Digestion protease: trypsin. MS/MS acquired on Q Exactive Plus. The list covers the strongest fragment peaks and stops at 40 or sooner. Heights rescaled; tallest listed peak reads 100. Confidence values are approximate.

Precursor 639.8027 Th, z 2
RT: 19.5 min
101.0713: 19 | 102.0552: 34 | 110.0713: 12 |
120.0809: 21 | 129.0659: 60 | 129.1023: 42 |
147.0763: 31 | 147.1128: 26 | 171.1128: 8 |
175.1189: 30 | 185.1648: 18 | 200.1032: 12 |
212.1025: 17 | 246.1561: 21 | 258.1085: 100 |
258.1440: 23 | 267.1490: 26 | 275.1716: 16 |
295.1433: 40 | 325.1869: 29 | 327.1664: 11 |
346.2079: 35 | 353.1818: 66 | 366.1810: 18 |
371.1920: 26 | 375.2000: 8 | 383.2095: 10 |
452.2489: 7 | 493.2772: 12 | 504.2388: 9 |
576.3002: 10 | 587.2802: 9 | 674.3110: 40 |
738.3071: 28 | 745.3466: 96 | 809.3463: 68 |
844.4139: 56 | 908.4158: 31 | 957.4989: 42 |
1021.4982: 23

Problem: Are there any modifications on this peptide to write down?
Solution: Yes. Modification list: oxidation on M7.

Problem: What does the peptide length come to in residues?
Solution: 11 residues long.

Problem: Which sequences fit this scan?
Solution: EQLVASM[Oxidation]EEAR (near certain, 99%)

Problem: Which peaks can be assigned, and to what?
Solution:
immonium Q	101.0713
a1	102.0552
y1	175.1189
y2	246.1561
b2	258.1085
internal VAS	258.1440
b3-18	353.1818
b3	371.1920
y3	375.2000
b4-18	452.2489
y4	504.2388
y5-64	587.2802
y6-64	674.3110
y6	738.3071
y7-64	745.3466
y7	809.3463
y8-64	844.4139
y8	908.4158
y9-64	957.4989
y9	1021.4982

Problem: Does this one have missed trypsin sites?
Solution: Zero missed sites.

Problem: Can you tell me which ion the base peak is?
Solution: m/z 258.1085 is due to b2, that is, the first 2 residues (EQ), charge 1+.

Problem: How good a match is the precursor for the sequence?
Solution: The mass error is -1.0 ppm, as the calculated m/z is 639.8034.